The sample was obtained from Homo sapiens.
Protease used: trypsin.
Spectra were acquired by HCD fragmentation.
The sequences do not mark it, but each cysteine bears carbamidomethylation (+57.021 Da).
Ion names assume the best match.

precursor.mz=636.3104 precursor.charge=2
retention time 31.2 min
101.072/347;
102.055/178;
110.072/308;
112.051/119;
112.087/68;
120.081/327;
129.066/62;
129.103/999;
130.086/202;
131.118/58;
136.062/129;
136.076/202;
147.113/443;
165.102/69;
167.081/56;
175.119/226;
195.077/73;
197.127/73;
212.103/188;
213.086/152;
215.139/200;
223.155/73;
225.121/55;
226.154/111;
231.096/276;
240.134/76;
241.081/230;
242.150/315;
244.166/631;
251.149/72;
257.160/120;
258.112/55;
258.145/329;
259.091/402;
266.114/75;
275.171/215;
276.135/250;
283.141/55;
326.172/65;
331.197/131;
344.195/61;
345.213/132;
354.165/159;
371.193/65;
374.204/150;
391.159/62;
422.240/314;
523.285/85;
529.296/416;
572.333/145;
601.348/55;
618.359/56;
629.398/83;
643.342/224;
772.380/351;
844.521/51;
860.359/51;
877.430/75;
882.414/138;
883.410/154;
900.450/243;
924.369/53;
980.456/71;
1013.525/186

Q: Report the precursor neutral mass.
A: The m/z less the proton mass (1.00728), all multiplied by 2, is 1270.606 Da.

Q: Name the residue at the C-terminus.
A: Lysine, symbol K.

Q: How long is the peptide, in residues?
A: 11 amino acid residues.

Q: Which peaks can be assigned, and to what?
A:
m/z 147.113: y1
m/z 244.166: y2
m/z 345.213: y3
m/z 529.296: y5
m/z 643.342: y6
m/z 772.380: y7
m/z 900.450: y8
m/z 1013.525: y9
m/z 259.091: b2
m/z 129.103: y1-H2O
m/z 130.086: y1-NH3
m/z 226.154: y2-H2O
m/z 883.410: y8-NH3
m/z 241.081: b2-H2O
m/z 354.165: b3-H2O
m/z 102.055: a1
m/z 231.096: a2
m/z 371.193: internal-ELQ
m/z 101.072: Q immonium

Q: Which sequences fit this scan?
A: {"EELQENPSTPK": 0.99}

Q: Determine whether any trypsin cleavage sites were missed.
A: None.

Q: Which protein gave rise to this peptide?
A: Serine/threonine-protein kinase TAO2 (TAOK2, Q9UL54), residues 596 to 606.